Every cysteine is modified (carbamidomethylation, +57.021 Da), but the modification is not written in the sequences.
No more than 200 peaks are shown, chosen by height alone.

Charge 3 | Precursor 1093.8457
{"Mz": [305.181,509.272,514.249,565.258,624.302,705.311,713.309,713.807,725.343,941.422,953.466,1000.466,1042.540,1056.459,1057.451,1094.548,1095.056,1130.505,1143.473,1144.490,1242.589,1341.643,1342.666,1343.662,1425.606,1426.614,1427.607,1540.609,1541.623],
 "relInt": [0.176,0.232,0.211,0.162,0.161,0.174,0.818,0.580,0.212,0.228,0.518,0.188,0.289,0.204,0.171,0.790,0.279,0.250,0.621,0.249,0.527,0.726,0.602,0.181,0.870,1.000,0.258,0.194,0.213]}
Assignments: 305.181 y3, 509.272 y5, 565.258 b10++, 624.302 y6, 713.309 y14++, 713.807 y14++ isotope, 725.343 y7, 941.422 y9, 1000.466 b9, 1056.459 y10, 1143.473 y11, 1242.589 b11, 1341.643 b12, 1425.606 y14, 1426.614 y14 isotope, 1427.607 y14 2nd isotope, 1540.609 y15, 1541.623 y15 isotope
Best match: VANEESRVDELVDGLLDPNASDTDTDGFSAK
Match confidence: fairly high
Modified residues: none
Molecular formula: C136H215N37O57
Bond coverage: 13 of 30
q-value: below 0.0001
Order taken from the database: V1-D9, D13-L16, P18-A20, T23-D24, G27-F28, S29-K31

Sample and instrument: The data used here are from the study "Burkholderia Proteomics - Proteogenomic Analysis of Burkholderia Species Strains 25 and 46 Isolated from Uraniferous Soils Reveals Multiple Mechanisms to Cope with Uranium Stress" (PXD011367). The sample comes from Burkholderia sp. H5.7(2011). Sample details: strain: SRS-46; genome: SAMN08567954; material: cells; treatment: untreated (no uranium); dose: 0 µM uranium; time: 1 day; medium: 4 M medium with 0.04% yeast extract. For digestion, trypsin was used. The measurements were made on Q Exactive.